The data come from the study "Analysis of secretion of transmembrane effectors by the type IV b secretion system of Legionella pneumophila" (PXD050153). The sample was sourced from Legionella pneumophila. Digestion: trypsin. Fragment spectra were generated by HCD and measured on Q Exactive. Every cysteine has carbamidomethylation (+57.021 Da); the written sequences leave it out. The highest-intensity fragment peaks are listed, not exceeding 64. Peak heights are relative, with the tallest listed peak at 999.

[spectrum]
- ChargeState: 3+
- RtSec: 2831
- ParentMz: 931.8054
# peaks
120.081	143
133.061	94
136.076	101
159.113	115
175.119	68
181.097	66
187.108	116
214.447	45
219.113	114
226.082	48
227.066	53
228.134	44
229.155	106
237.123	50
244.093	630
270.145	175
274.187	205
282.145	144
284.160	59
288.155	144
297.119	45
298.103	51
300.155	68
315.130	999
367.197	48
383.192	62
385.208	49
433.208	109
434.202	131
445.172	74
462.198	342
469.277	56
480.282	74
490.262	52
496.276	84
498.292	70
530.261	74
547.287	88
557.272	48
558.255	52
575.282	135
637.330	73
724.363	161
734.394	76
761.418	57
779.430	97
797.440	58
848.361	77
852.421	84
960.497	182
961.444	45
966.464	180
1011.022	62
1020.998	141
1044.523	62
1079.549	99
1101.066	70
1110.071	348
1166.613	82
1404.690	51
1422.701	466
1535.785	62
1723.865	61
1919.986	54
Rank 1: DQAFLPTTPVSTLPYAEIDHQHSIL - fairly high
Calculated monoisotopic mass: 2792.4021 Da
Mass error: -2.8 ppm
Specificity: one end was not made by the enzyme
Peak annotations:
y4 469.28
y6 734.39
y12 1422.70
y13 1535.79
y15 1723.87
y17 1919.99
y17 2+ 960.50
y18 2+ 1011.02
y20 2+ 1110.07
y21 2+ 1166.61
b2 244.09
b3 315.13
b4 462.20
b5 575.28
y12-H2O 1404.69
y20-H2O 2+ 1101.07
b2-H2O 226.08
b2-NH3 227.07
b3-H2O 297.12
b3-NH3 298.10
b4-NH3 445.17
b5-H2O 557.27
b5-NH3 558.26
a4 434.20
a5 547.29
internal VS-CO 159.11
internal VS 187.11
internal AF 219.11
internal VST-H2O 270.15
internal PTT-H2O 282.15
internal PVS 284.16
internal VST 288.16
internal PTT 300.16
internal TPVS 385.21
internal PTTPV 496.28
internal PVSTL 498.29
immonium F 120.08
immonium Y 136.08